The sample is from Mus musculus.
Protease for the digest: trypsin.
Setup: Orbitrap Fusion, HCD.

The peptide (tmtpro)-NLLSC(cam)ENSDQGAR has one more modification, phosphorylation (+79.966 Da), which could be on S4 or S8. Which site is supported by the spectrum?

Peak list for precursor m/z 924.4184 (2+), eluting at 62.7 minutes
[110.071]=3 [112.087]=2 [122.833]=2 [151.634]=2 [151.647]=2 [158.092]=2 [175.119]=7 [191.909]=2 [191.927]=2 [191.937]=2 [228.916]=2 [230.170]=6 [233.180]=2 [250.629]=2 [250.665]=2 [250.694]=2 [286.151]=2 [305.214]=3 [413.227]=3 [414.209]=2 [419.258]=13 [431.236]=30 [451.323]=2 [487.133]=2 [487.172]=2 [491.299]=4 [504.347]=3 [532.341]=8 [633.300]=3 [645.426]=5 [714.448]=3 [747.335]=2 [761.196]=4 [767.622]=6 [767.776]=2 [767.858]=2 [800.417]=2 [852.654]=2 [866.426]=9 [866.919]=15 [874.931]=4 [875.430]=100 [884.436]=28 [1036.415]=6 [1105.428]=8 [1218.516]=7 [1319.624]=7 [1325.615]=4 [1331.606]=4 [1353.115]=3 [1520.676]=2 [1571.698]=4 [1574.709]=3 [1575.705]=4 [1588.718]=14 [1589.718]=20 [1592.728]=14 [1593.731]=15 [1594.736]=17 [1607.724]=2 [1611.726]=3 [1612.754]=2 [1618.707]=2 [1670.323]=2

Agreement with y6 at 633.300, y7 at 747.335 and y9 at 1036.415 is found for S4 but not for S8. The modification lies on S4, hence (tmtpro)-NLLS(ph)C(cam)ENSDQGAR.

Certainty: 99%
Peak assignments:
175.119 → y1
431.236 → y4
633.300 → y6
747.335 → y7
1036.415 → y9
419.258 → b1
532.341 → b2
645.426 → b3
158.092 → y1-NH3
286.151 → y3-NH3
413.227 → y4-H2O
414.209 → y4-NH3
1105.428 → y10-H3PO4
1218.516 → y11-H3PO4
1331.606 → y12-H3PO4
714.448 → b4-H3PO4
1319.624 → b9-H3PO4
504.347 → a2
875.430 → precursor-H3PO4 2+
112.087 → imm. R-NH3
305.214 → cleaved tag